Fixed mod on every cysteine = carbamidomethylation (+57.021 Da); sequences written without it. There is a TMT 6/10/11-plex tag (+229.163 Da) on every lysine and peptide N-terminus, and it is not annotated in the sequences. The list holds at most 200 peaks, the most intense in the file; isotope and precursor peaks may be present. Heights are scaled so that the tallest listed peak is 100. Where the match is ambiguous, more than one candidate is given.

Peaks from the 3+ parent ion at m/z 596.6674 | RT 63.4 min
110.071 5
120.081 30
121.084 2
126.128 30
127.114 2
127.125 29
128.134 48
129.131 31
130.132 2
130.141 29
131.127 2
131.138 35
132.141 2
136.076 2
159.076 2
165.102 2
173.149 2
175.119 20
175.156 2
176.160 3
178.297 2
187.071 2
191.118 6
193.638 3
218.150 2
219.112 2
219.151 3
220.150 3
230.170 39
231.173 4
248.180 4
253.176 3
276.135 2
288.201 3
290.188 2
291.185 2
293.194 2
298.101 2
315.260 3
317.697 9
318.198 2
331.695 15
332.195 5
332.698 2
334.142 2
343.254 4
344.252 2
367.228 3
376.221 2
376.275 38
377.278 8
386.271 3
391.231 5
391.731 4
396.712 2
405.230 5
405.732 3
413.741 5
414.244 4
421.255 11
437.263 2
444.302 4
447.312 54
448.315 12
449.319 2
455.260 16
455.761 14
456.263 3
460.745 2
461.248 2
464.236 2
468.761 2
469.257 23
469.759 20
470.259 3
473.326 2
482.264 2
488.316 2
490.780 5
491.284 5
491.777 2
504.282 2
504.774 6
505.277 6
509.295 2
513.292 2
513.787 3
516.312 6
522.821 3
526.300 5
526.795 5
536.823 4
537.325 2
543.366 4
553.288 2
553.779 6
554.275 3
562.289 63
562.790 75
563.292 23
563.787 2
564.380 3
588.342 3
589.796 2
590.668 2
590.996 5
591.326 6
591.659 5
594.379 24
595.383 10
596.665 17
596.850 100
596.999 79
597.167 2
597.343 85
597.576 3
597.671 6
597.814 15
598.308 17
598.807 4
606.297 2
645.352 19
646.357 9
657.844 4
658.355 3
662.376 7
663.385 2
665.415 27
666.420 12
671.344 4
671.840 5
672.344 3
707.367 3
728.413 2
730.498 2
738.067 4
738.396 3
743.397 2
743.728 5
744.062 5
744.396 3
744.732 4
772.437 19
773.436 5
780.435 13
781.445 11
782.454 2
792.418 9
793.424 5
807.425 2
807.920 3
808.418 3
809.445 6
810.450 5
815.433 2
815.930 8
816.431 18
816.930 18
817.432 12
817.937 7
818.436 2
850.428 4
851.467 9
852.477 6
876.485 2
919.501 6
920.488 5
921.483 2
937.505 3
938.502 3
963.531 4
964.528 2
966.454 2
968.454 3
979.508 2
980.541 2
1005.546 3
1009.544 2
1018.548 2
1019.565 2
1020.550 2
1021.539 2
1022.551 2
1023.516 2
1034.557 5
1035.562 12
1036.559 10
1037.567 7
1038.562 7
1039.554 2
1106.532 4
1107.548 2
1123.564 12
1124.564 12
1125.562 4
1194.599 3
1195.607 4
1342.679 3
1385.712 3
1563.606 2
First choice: RFEFQADAFAK (99%)
Formula: C78[13C]8H128N18[15N]2O21; Theoretical neutral mass: 1786.9772 Da; Share of listed intensity explained: 56%; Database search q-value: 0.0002; Residues the ladder does not order: F2-E3
Ion assignments: 120.081 [imm F], 121.084 [imm F M+1], 126.128 [reporter], 127.125 [reporter], 128.134 [reporter], 129.131 [reporter], 130.132 [reporter], 130.141 [reporter], 131.138 [reporter], 132.141 [reporter M+1], 159.076 [int AD-CO], 187.071 [int AD], 191.118 [int AF-CO], 193.638 [b1++], 219.112 [int AF], 230.170 [whole tag], 231.173 [whole tag M+1], 276.135 [int FQ], 331.695 [b3++], 332.195 [b3++ M+1], 332.698 [b3++ M+2], 376.275 [y1], 377.278 [y1 M+1], 386.271 [b1], 396.712 [b4-NH3++], 405.230 [b4++], 405.732 [b4++ M+1], 447.312 [y2], 448.315 [y2 M+1], 449.319 [y2 M+2], 460.745 [b5-NH3++], 461.248 [b5-NH3++ M+1], 469.257 [b5++], 469.759 [b5++ M+1], 470.259 [b5++ M+2], 504.774 [b6++], 505.277 [b6++ M+1], 516.312 [b2-NH3], 553.288 [b7-H2O++], 553.779 [b7-NH3++], 562.289 [b7++], 562.790 [b7++ M+1], 563.292 [b7++ M+2], 590.668 [parent-H2O+++], 590.996 [parent-NH3+++], 591.326 [parent-NH3+++ M+1], 591.659 [parent-NH3+++ M+2], 594.379 [y3], 595.383 [y3 M+1], 596.665 [parent+++], 645.352 [b3-NH3], 646.357 [b3-NH3 M+1], 662.376 [b3], 663.385 [b3 M+1], 665.415 [y4], 666.420 [y4 M+1], 671.344 [b9++], 671.840 [b9++ M+1], 672.344 [b9++ M+2], 780.435 [y5], 781.445 [y5 M+1], 782.454 [y5 M+2], 792.418 [b4-NH3], 793.424 [b4-NH3 M+1], 809.445 [b4], 810.450 [b4 M+1], 851.467 [y6], 852.477 [y6 M+1], 919.501 [b5-H2O], 920.488 [b5-NH3], 921.483 [b5-NH3 M+1], 937.505 [b5], 938.502 [b5 M+1], 1106.532 [b7-NH3], 1123.564 [b7], 1124.564 [b7 M+1], 1125.562 [b7 M+2], 1194.599 [b8], 1195.607 [b8 M+1], 1385.712 [y10-NH3]

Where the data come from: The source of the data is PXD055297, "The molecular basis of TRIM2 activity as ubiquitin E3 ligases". The study covers Homo sapiens and Mus musculus. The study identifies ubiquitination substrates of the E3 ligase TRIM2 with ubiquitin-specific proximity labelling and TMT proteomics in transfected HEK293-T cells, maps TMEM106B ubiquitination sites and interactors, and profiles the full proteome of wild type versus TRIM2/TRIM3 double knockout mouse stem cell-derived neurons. Sample conditions: method: TMT isobaric labelling, high pH reversed-phase fractionation, nanoLC-MS/MS DDA; fraction: fraction 3. The protease here was trypsin. Fragmentation | HCD.